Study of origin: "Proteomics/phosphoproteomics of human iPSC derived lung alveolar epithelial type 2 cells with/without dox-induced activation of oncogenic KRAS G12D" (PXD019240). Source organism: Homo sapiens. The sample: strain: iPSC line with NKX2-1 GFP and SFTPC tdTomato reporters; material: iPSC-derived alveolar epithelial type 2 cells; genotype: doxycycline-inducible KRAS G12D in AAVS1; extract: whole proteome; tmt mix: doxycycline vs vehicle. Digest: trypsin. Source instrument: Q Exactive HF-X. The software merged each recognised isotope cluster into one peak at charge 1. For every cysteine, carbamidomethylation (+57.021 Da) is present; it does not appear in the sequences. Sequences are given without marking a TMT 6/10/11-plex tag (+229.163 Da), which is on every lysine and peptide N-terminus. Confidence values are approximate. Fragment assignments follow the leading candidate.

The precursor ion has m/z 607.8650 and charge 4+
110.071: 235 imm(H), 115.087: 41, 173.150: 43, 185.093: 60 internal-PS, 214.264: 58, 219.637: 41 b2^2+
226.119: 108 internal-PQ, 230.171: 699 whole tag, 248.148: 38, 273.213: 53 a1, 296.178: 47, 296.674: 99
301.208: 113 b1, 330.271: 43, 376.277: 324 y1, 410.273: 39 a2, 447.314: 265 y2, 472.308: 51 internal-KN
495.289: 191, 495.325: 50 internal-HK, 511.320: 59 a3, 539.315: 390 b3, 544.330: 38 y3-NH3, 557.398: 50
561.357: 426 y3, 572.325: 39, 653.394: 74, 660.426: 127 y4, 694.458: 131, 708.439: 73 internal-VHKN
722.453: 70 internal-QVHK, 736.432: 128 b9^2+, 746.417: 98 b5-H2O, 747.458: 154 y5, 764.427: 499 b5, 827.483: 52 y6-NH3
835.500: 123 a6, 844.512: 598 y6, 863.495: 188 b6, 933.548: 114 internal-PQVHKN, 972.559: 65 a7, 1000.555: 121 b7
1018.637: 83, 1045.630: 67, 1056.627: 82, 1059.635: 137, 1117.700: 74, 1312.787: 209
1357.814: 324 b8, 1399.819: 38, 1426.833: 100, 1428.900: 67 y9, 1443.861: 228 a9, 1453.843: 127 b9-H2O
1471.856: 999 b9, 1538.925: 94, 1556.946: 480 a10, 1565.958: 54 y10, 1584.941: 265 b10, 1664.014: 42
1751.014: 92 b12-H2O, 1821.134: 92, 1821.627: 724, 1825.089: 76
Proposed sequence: AHTPQVHKNIPSVNAK
ID confidence: high, 99%
PTMs: only the fixed ones
Theoretical neutral mass: 2427.4319 Da
Error: -0.4 ppm